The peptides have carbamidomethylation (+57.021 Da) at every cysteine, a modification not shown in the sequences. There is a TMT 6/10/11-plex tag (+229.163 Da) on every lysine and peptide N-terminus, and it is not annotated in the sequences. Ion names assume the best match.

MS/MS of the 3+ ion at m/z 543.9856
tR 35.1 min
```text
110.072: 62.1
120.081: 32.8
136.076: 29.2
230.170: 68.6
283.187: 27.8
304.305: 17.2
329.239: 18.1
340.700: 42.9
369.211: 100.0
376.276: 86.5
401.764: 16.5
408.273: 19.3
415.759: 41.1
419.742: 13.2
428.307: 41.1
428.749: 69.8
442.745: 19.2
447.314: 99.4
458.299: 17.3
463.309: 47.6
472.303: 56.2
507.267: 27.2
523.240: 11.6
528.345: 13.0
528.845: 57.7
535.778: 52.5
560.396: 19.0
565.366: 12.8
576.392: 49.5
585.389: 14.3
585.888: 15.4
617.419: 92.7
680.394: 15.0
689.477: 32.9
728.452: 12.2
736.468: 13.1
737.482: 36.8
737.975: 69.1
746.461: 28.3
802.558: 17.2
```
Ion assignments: 376.276 -> y1 +K, 447.314 -> y2 +A, 560.396 -> y3 +L, 617.419 -> y4 +G, 746.461 -> y5 +E, 329.239 -> b1 +V, 428.307 -> b2 +V, 565.366 -> b3 +H, 283.187 -> b3(2+), 680.394 -> b4 +D, 340.700 -> b4(2+), 369.211 -> b5(2+) +G, 442.745 -> b6(2+) +F, 507.267 -> b7(2+) +E, 535.778 -> b8(2+) +G, 728.452 -> y5-H2O, 110.072 -> imm. H, 120.081 -> imm. F, 230.170 -> whole tag
Best candidate: VVHDGFEGLAK (prob. 99%)
Chemical formula: C69[13C]8H122N16[15N]2O20
Monoisotopic mass: 1628.9292 Da
Explained intensity: 57%
Cleavage: one end was not made by the enzyme
Order not shown by the fragments: none

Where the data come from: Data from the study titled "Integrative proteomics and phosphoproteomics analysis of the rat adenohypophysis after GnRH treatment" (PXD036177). Biological source: Rattus norvegicus. Protein digestion was performed with trypsin. Instrument = Q Exactive HF; fragmentation = HCD.